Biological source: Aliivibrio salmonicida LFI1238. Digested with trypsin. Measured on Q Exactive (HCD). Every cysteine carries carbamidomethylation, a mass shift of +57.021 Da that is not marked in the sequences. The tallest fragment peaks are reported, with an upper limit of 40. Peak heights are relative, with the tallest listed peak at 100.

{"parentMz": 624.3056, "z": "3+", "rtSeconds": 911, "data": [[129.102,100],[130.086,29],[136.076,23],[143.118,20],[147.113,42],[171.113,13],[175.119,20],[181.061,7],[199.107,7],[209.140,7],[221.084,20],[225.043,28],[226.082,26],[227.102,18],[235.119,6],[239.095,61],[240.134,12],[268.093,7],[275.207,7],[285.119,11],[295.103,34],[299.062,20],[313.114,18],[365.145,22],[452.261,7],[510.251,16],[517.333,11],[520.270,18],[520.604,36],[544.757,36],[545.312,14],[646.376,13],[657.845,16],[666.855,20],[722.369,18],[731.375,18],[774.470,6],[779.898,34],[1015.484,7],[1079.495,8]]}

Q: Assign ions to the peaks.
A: y1 at 147.11; y2 at 275.21; y4 at 517.33; y5 at 646.38; y6 at 774.47; y7^2+ at 452.26; y9^2+ at 545.31; y11^2+ at 666.86; y12^2+ at 731.38; y13^2+ at 779.90; y13^3+ at 520.27; b2 at 226.08; b3 at 313.11; y1-18 at 129.10; y1-17 at 130.09; y11-18^2+ at 657.85; y12-18^2+ at 722.37; b3-18 at 295.10; a3 at 285.12

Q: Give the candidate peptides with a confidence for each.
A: (pyro)-QNSPEQDSVEKEELKK
Certainty: very high
Other candidates: none found